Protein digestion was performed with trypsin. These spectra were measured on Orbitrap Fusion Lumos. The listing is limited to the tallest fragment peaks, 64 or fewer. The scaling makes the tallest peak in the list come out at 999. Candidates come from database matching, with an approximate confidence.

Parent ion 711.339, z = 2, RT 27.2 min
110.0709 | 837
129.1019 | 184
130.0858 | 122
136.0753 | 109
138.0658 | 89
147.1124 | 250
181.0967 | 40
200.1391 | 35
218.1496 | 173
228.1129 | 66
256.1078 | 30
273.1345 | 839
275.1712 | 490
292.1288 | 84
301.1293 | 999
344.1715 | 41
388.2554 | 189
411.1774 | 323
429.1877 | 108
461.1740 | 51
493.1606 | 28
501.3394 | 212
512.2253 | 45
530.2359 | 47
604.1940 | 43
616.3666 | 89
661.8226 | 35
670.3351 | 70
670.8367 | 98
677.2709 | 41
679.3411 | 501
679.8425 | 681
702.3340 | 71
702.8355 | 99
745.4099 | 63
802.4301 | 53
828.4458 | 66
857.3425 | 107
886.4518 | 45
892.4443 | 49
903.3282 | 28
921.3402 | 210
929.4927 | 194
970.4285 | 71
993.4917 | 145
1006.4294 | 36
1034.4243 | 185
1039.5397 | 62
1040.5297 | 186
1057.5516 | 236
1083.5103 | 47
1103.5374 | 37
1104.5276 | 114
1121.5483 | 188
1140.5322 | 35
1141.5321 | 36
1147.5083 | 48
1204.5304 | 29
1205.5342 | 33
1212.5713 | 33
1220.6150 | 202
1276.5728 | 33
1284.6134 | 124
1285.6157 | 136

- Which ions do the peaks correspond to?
  110.07 is Imm-H | 129.10 is y1-H2O | 130.09 is y1-NH3 | 136.08 is Imm-Y | 147.11 is y1 | 200.14 is y2-H2O | 218.15 is y2 | 273.13 is a2 | 275.17 is y3 | 292.13 is YQ internal | 301.13 is b2 | 388.26 is y4 | 411.18 is b3-H2O | 429.19 is b3 | 461.17 is b7++ | 493.16 is TM(ox)ED internal | 501.34 is y5 | 512.23 is b4-H2O | 530.24 is b4 | 616.37 is y6 | 677.27 is b5 | 679.34 is parent-CH4SO++ | 679.84 is parent-CH4SO++ M+1 | 702.33 is parent-H2O++ | 702.84 is parent-H2O++ M+1 | 745.41 is y7 | 828.45 is y8-CH4SO | 857.34 is b7-CH4SO | 892.44 is y8 | 903.33 is b7-H2O | 921.34 is b7 | 929.49 is y9-CH4SO | 970.43 is b8-CH4SO | 993.49 is y9 | 1006.43 is a8 | 1034.42 is b8 | 1057.55 is y10-CH4SO | 1083.51 is b9-CH4SO | 1103.54 is y10-H2O | 1104.53 is y10-NH3 | 1121.55 is y10 | 1140.53 is b10-CH4SO | 1141.53 is b10-CH4SO M+1 | 1147.51 is b9 | 1204.53 is b10 | 1205.53 is b10 M+1 | 1220.62 is y11-CH4SO | 1284.61 is y11 | 1285.62 is y11 M+1

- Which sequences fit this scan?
  HYQTM(ox)EDLLGAK
Assignment confidence: almost certain

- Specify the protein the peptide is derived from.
  TonB-dependent receptor (CUC04_01990, A0A2G9IFD4), residues 427 to 438; the same sequence is also encoded elsewhere (other genes: 13).

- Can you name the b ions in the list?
  b2, b3, b4, b5, b7, b8, b9 and b10.